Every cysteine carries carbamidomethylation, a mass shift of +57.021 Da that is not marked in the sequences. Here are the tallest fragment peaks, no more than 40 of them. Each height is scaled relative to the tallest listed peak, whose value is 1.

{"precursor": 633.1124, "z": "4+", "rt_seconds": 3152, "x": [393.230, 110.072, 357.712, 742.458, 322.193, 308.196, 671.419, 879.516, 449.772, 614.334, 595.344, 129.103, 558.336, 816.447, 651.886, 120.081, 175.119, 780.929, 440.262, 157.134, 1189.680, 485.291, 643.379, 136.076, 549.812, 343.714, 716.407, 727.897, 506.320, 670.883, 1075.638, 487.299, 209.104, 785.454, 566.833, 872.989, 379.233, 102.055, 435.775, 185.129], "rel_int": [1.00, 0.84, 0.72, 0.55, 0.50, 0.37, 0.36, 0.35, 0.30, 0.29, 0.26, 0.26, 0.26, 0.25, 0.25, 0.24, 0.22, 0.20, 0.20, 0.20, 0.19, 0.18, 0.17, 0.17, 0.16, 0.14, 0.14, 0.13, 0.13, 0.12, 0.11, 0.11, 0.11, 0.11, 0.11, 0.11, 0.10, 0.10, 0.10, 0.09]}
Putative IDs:
1. HRLVHAALAEELGGPVHALAIQAR (prob. 99%)
Calculated mass: 2528.4088 Da
Precursor mass error: +4.6 ppm
Bond coverage: 17 of 23
Residues the ladder does not order: H1-V4, P15-V16, I21-A23
What each peak is:
175.119: y(1)
487.299: y(4)
558.336: y(5)
671.419: y(6)
742.458: y(7)
879.516: y(8)
440.262: y(8)^2
1075.638: y(10)
566.833: y(11)^2
1189.680: y(12)
595.344: y(12)^2
651.886: y(13)^2
716.407: y(14)^2
780.929: y(15)^2
816.447: y(16)^2
872.989: y(17)^2
506.320: b(4)
643.379: b(5)
322.193: b(5)^2
357.712: b(6)^2
785.454: b(7)
393.230: b(7)^2
449.772: b(8)^2
485.291: b(9)^2
549.812: b(10)^2
614.334: b(11)^2
727.897: b(14)^2
157.134: internal-AL-28
185.129: internal-AL
209.104: internal-HA
102.055: imm. E
110.072: imm. H

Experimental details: The sample was obtained from Homo sapiens. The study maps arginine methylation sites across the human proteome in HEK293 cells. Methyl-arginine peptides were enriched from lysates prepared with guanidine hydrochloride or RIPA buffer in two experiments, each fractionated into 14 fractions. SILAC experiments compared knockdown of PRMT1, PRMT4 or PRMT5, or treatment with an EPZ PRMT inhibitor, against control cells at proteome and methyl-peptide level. Cleavage enzyme: trypsin. Fragmentation by HCD.